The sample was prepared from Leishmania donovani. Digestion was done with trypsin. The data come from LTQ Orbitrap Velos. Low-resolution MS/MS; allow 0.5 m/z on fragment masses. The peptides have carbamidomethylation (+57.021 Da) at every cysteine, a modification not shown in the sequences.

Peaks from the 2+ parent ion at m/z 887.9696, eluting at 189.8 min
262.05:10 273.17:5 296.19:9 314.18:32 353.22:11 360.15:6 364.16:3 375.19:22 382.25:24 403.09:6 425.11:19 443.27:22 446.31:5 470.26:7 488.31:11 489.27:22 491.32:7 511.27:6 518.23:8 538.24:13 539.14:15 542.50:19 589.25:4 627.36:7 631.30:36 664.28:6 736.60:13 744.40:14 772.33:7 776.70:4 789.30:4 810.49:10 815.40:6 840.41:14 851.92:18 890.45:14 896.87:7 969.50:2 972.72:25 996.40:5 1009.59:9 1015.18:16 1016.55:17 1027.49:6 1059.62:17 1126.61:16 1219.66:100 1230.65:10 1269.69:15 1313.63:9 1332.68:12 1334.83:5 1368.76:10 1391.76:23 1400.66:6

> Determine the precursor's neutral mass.
1773.925 Da. Working: subtract the proton mass 1.00728 from the m/z, then multiply by 2.

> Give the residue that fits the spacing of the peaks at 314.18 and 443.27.
Gap 129.09: glutamate (E), residue mass 129.04.

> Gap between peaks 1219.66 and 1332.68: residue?
Gap: 113.02 | Match: leucine or isoleucine (L/I) | Residue mass: 113.08

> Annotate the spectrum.
y2 +DK	262.05
y3 +L	375.19
y4 +L	488.31
y5 +E[Methyl]	631.30
y6 +L	744.40
y8 +DI	972.72
y9 +S	1059.62
y10 +C	1219.66
y11 +I	1332.68
b3 +ELA	314.18
b4 +E	443.27
b12	1400.66
y4-H2O	470.26
b3-H2O	296.19
b4-H2O	425.11
b5-H2O	538.24
b10-H2O	1126.61
b11-H2O	1269.69
a8	890.45

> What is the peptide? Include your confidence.
#1 ELAEICSDILE[Methyl]LLDK (prob. 0.90)

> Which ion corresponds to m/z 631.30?
You are looking at y5 at m/z 631.30, which corresponds to the last 5 residues (ELLDK), charge 1+.

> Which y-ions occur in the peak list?
y2, y3, y4, y5, y6, y8, y9, y10 and y11.

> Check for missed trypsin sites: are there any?
Zero.

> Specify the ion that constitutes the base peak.
m/z 1219.66, ion y10, the last 10 residues (CSDILELLDK), charge 1+.